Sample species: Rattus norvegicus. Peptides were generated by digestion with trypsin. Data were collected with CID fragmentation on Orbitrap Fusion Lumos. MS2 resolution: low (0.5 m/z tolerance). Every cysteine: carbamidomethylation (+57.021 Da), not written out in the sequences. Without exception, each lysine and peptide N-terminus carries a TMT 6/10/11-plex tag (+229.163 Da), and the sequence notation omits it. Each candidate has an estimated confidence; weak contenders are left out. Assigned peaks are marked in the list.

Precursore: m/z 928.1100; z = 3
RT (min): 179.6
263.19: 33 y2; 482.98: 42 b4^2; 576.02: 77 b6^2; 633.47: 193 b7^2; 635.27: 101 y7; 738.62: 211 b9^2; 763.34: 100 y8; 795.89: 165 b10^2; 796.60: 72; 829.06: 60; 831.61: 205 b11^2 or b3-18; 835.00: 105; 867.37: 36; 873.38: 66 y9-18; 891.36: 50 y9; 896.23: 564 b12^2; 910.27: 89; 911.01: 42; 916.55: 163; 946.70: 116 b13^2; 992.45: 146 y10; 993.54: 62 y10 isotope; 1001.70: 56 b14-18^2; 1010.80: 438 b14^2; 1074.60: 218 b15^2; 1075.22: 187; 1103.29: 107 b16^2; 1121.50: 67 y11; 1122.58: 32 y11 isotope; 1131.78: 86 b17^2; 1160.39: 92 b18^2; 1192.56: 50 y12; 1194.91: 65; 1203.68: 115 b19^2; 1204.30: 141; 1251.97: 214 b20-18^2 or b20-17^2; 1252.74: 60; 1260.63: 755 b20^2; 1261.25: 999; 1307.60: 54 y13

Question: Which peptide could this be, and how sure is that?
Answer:
* KFDDGEDPLDAETQQGGGSNPF	99%

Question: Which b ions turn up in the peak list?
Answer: b4, b6, b7, b9, b10, b12, b13, b14, b15, b16, b17, b18, b19 and b20.

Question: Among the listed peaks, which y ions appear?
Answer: y2, y7, y8, y9, y10, y11, y12 and y13.